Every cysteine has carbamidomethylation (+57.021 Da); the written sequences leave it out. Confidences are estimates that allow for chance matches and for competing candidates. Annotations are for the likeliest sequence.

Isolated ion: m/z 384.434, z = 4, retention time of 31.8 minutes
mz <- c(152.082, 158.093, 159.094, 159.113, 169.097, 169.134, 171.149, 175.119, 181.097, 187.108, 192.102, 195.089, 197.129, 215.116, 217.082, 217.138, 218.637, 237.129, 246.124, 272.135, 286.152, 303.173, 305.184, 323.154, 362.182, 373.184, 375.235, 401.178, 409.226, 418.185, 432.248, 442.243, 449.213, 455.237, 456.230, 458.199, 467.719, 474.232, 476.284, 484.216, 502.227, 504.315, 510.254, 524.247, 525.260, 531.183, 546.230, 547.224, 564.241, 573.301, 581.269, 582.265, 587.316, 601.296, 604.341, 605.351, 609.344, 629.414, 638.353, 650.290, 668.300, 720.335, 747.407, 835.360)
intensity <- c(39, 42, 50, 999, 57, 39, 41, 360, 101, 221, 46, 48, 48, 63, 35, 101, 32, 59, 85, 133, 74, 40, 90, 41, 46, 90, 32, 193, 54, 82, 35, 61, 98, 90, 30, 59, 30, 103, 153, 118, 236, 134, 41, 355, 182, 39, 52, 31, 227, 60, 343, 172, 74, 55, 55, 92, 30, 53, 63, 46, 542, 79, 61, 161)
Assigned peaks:
b2	272.14
y3	305.18
a3	373.18
b3	401.18
y7++	418.19
y4	442.24
y8++	467.72
a4	474.23
b4-H2O	484.22
b4	502.23
a5	573.30
b5	601.30
y6	720.34
y7	835.36
Candidate: RDETVVDDYHGTK (0.99)
PTMs: none; Formula: C64H99N19O25; Matched intensity: 20%; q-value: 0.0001

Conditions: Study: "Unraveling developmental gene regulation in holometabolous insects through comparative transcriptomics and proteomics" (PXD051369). Derived from Bombyx mori. Sample details: material: whole animal; time: egg, freshly laid (white); stage: egg. The proteins had been digested by trypsin. Instrument: Orbitrap Exploris 480, HCD.